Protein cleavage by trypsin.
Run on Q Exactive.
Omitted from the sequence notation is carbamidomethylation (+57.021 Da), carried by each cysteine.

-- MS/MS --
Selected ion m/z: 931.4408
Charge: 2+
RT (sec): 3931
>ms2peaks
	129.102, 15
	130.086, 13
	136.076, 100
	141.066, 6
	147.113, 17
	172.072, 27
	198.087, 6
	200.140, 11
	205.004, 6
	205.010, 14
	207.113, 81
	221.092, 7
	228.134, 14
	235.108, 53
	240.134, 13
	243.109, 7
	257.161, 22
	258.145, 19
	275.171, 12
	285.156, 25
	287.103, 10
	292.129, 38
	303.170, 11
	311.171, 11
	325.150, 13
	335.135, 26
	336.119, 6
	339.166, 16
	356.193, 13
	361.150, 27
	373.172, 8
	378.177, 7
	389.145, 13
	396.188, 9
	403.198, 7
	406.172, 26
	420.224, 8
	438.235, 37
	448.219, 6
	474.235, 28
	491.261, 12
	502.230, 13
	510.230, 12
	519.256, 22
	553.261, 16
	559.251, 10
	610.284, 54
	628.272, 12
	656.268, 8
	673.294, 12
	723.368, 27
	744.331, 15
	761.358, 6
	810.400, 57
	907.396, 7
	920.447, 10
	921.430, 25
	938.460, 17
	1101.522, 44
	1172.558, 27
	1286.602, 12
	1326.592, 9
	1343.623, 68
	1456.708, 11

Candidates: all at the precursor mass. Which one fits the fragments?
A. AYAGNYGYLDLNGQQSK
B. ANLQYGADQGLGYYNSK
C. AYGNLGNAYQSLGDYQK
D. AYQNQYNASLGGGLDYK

Answer: C
How many b and y ions match? 2 for A, 1 for B, 18 for C and 2 for D.

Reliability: 0.99
Assigned peaks: [(147.11, "y1"), (275.17, "y2"), (438.24, "y3"), (553.26, "y4"), (610.28, "y5"), (723.37, "y6"), (810.40, "y7"), (938.46, "y8"), (1101.52, "y9"), (1172.56, "y10"), (1286.60, "y11"), (1343.62, "y12"), (1456.71, "y13"), (235.11, "b2"), (292.13, "b3"), (406.17, "b4"), (519.26, "b5"), (761.36, "b8"), (129.10, "y1-H2O"), (130.09, "y1-NH3"), (257.16, "y2-H2O"), (258.15, "y2-NH3"), (420.22, "y3-H2O"), (920.45, "y8-H2O"), (921.43, "y8-NH3"), (1326.59, "y12-NH3"), (389.15, "b4-NH3"), (502.23, "b5-NH3"), (559.25, "b6-NH3"), (673.29, "b7-NH3"), (744.33, "b8-NH3"), (907.40, "b9-NH3"), (207.11, "a2"), (378.18, "a4"), (491.26, "a5"), (172.07, "GN internal"), (200.14, "NL-CO internal"), (221.09, "YG internal"), (228.13, "NL internal"), (243.11, "GNA internal"), (285.16, "GNL internal"), (335.14, "YGN internal"), (336.12, "GDY internal"), (356.19, "LGNA internal"), (373.17, "SLGD internal"), (448.22, "YGNL internal"), (136.08, "imm. Y")]